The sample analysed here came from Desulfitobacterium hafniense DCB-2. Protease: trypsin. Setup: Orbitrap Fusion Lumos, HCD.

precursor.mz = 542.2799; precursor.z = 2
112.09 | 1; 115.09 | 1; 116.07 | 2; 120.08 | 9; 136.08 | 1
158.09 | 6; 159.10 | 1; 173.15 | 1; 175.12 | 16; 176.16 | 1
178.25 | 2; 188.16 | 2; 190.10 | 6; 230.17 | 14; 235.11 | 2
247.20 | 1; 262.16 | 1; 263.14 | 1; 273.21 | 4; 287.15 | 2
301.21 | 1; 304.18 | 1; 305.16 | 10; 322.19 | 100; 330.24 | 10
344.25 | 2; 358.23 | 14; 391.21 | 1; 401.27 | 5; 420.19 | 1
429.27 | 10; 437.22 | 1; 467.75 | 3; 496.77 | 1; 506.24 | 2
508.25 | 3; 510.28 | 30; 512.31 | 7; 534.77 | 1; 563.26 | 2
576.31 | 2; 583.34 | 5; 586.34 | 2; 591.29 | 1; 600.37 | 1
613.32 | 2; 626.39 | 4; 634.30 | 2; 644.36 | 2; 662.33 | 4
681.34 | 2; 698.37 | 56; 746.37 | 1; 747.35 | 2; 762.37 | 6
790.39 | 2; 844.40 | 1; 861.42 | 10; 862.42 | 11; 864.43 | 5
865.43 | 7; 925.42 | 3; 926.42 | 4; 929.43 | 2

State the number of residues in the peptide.
Residues: 7.

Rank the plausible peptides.
(+229.16)-QAM(+15.99)ADFR
Est. probability: 99%

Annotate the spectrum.
y2	322.19
b5-64	698.37
p-64(2+)	510.28
y1	175.12
b1	358.23
intact tag	230.17
a1	330.24
b2	429.27
y2-17	305.16
immonium F	120.08
b3-64	512.31
y1-17	158.09
b5	762.37
b4-64	583.34
a2	401.27
y6-64	662.33
y4	508.25
b3	576.31
y5-64	591.29
immonium R-17	112.09
y3-17	420.19
y2-18	304.18
y3	437.22

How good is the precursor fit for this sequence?
The computed m/z is 542.2764; the error is therefore +6.5 ppm.

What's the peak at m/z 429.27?
m/z: 429.27 | Ion: b2 | Description: the first 2 residues (QA), charge 1+

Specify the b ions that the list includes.
b1, b2, b3 and b5.

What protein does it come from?
DEAD/DEAH box helicase domain protein (Dhaf_2927, B8FYM7), residues 289 to 295.